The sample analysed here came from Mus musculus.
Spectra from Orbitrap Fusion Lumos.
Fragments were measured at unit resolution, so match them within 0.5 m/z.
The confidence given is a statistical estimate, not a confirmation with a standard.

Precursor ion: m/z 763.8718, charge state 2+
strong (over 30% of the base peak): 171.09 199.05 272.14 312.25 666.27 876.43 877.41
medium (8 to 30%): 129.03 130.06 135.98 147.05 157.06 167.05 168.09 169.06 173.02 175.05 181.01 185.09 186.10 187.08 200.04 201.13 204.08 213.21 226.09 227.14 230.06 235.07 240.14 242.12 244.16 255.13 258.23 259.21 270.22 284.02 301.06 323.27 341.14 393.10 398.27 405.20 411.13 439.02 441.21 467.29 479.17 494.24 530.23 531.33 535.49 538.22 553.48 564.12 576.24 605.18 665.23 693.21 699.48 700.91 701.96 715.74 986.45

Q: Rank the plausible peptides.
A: VVIIQPHEDGS[Phospho]PR
Reliability: firm, 99%

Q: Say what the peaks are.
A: {"y1-H2O": 157.06, "a2": 171.09, "y1": 175.05, "b2-H2O": 181.01, "b2": 199.05, "y2-NH3": 255.13, "y2": 272.14, "b3": 312.25, "y3-H3PO4": 341.14, "y4-H3PO4": 398.27, "y3": 439.02, "b5": 553.48, "y8-H3PO4": 876.43}